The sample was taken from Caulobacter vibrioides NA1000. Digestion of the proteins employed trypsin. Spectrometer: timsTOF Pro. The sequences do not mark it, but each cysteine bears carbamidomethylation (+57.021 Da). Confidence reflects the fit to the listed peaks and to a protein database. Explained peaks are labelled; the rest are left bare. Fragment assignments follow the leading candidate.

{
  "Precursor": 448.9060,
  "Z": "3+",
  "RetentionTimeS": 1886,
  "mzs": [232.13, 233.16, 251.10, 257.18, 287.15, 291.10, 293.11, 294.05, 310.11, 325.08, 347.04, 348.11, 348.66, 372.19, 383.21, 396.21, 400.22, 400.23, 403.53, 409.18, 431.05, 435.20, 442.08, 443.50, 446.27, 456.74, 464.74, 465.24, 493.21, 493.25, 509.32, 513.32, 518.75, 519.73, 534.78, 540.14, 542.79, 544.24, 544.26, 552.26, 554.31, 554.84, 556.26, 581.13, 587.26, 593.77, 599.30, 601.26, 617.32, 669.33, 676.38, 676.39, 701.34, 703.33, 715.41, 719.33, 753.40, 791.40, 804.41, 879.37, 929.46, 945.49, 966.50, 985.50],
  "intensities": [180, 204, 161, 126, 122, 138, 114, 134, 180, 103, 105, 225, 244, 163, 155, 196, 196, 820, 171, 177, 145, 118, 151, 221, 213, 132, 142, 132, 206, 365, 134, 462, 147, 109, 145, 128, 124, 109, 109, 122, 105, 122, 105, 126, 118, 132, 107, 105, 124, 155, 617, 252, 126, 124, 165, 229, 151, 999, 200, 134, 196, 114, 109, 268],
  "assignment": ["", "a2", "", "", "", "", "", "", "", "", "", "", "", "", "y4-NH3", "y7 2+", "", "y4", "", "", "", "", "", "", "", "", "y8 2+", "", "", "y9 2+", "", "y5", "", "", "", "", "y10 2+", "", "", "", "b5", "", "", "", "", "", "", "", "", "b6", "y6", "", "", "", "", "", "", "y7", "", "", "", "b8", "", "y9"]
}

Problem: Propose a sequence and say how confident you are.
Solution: IFVGHDYLPAGR
Probability: 99%

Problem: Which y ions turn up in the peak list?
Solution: y4, y5, y6, y7, y8, y9 and y10.